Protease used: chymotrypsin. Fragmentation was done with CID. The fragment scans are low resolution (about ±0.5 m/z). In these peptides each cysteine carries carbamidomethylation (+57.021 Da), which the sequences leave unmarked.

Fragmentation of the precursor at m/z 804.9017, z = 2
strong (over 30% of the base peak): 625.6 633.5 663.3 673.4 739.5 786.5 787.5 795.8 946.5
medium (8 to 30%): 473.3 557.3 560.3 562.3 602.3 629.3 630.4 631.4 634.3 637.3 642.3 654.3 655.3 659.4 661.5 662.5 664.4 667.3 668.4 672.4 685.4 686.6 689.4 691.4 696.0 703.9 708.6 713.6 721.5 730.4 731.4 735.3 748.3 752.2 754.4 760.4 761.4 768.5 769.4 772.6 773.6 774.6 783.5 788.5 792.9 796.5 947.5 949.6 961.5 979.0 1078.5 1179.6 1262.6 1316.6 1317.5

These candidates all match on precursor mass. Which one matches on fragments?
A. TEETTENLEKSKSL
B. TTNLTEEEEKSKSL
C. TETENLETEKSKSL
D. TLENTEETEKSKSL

Which one? B, TTNLTEEEEKSKSL. Tally of matched b and y ions: 9 for A, 11 for B, 9 for C and 9 for D.

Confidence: almost certain
Annotated peaks: y5 at 562.3; b6-H2O at 642.3; y6-H2O at 673.4; y6 at 691.4; y12²⁺ at 703.9; b13²⁺ at 739.5; y13²⁺ at 754.4; precursor-H2O²⁺ at 795.8; y8 at 949.6; y9 at 1078.5; y10 at 1179.6; b11 at 1262.6